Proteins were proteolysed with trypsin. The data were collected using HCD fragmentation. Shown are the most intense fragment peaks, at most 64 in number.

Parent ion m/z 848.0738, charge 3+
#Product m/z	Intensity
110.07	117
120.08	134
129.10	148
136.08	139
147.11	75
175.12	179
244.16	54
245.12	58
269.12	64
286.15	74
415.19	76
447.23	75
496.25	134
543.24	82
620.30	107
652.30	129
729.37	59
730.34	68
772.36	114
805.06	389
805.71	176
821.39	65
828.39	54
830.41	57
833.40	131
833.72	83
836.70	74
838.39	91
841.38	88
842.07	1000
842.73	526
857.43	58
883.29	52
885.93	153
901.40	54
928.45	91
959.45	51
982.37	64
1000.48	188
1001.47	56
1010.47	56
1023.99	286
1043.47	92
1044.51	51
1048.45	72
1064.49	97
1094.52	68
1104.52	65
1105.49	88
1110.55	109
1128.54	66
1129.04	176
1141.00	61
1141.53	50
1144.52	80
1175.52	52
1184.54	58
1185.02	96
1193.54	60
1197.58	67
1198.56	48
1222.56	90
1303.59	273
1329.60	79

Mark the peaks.
- y1 +R, 175.12
- y4 +YAS, 496.25
- y6 +FE, 772.36
- y7 +E, 901.40
- y8 +F, 1048.45
- y11 +PGT, 1303.59
- y11++, 652.30
- y17++, 1000.48
- y18++ +Q, 1064.49
- y19++ +E, 1129.04
- b2 +ER, 286.15
- b3 +E, 415.19
- b4 +Q, 543.24
- b7++ +PPR, 447.23
- b10++ +FAQ, 620.30
- b14++, 821.39
- b15++ +E, 885.93
- b16++ +F, 959.45
- b17++ +E, 1023.99
- b20++ +YAS, 1184.54
- y2-NH3, 245.12
- y20-NH3++, 1198.56
- b2-NH3, 269.12
- b9-NH3, 1094.52
- b20-H2O++, 1175.52
- precursor-H2O+++, 842.07
- immonium F, 120.08
- immonium Y, 136.08

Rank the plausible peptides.
EREQPPRFAQPGTFEFEYASR (99%)

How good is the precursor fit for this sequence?
That is an error of -1.6 ppm, since the calculated m/z is 848.0752.

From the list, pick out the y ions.
y1, y4, y6, y7, y8, y11, y17, y18 and y19.

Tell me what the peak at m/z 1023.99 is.
The annotation at m/z 1023.99 is b17++, which stands for the first 17 residues (EREQPPRFAQPGTFEFE), charge 2+.